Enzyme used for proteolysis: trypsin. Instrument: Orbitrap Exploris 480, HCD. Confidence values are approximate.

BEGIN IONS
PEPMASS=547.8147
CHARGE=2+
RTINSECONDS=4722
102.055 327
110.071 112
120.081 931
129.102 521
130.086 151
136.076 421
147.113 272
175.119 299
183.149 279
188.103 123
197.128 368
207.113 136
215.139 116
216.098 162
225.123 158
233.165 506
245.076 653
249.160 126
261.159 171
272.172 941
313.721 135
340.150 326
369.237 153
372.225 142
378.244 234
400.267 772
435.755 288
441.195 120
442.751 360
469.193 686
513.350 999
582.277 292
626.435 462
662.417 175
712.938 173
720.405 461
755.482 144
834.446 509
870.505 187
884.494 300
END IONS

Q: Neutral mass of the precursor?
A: 1093.615 Da, calculated as (m/z − 1.00728) × 2.

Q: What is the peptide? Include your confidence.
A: [Gln->pyro-Glu]-QIDELLKPR
Posterior probability: 99%

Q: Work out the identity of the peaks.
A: 175.12 = y1+; 272.17 = y2+; 400.27 = y3+; 513.35 = y4+; 626.44 = y5+; 313.72 = y5++; 755.48 = y6+; 378.24 = y6++; 870.51 = y7+; 435.76 = y7++; 225.12 = b2+; 340.15 = b3+; 469.19 = b4+; 582.28 = b5+; 369.24 = y6-H2O++; 207.11 = b2-H2O+; 197.13 = a2+; 441.20 = a4+; 245.08 = int DE; 102.06 = imm. E

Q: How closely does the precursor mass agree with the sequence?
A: The calculated m/z comes out at 547.8139, for an error of +1.5 ppm.